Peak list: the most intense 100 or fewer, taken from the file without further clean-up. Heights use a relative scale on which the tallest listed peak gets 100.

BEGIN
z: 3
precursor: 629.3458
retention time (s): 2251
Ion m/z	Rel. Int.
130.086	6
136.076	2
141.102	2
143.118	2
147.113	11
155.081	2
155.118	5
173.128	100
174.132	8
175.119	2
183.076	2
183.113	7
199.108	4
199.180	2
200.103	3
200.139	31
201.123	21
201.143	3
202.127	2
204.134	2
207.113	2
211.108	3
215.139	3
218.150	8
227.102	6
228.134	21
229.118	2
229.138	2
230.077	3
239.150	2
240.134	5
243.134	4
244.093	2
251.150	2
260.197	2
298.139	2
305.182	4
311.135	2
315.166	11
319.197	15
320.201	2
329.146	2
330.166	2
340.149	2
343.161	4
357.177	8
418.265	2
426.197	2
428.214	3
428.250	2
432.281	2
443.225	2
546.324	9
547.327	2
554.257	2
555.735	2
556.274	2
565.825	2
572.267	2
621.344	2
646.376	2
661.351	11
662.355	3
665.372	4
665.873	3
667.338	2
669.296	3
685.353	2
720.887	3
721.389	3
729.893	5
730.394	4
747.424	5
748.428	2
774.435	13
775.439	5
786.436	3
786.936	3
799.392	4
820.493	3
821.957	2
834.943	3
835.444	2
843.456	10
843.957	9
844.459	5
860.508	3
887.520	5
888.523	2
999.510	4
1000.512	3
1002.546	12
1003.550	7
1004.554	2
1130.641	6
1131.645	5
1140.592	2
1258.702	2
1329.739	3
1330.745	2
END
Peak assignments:
147.113 → y1
218.150 → y2
319.197 → y3
432.281 → y4
546.324 → y5
661.351 → y6
774.435 → y7
887.520 → y8
1002.546 → y9
1130.641 → y10
565.825 → y10++
1258.702 → y11
1329.739 → y12
665.372 → y12++
729.893 → y13++
786.436 → y14++
843.456 → y15++
201.123 → b2
315.166 → b3
428.250 → b4
999.510 → b9
834.943 → b15++
130.086 → y1-NH3
200.139 → y2-H2O
621.344 → y11-NH3++
720.887 → y13-H2O++
183.113 → b2-H2O
298.139 → b3-NH3
173.128 → a2
200.103 → int AQ
215.139 → int IT
228.134 → int IN
229.118 → int DI
230.077 → int DN
243.134 → int LE
311.135 → int EAQ-H2O
329.146 → int EAQ
343.161 → int LDN
357.177 → int NLE
428.214 → int NLEA
443.225 → int AQKD
174.132 → a2 isotope
201.143 → y2-H2O isotope
202.127 → b2 isotope
229.138 → int IN isotope
320.201 → y3 isotope
547.327 → y5 isotope
662.355 → y6 isotope
665.873 → y12++ isotope
721.389 → y13-H2O++ isotope
730.394 → y13++ isotope
775.439 → y7 isotope
786.936 → y14++ isotope
835.444 → b15++ isotope
843.957 → y15++ isotope
844.459 → y15++ 2nd isotope
888.523 → y8 isotope
1000.512 → b9 isotope
1003.550 → y9 isotope
1004.554 → y9 2nd isotope
1131.645 → y10 isotope
1330.745 → y12 isotope
Top hit: SINLEAQKDILDNITAK 99%
Elemental formula: C81H140N22O29
Calculated mass: 1885.0157 Da
Explained intensity: 82%
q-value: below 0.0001
Protein: ATP synthase subunit b (atpF, B6EHU1)
Residues: 139-155
Observed mass: 1885.016 Da
Stretches of unproven order: S1-I2

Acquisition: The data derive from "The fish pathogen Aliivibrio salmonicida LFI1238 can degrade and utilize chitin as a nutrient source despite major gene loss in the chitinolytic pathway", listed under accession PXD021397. The material is from Aliivibrio salmonicida LFI1238. Recorded for this sample: strain: LFI1238; medium: minimal medium with 1% beta-chitin as sole carbon source; time: mid-exponential phase. Digestion: trypsin. The mass spectrometer used was Q Exactive, with HCD as the fragmentation method.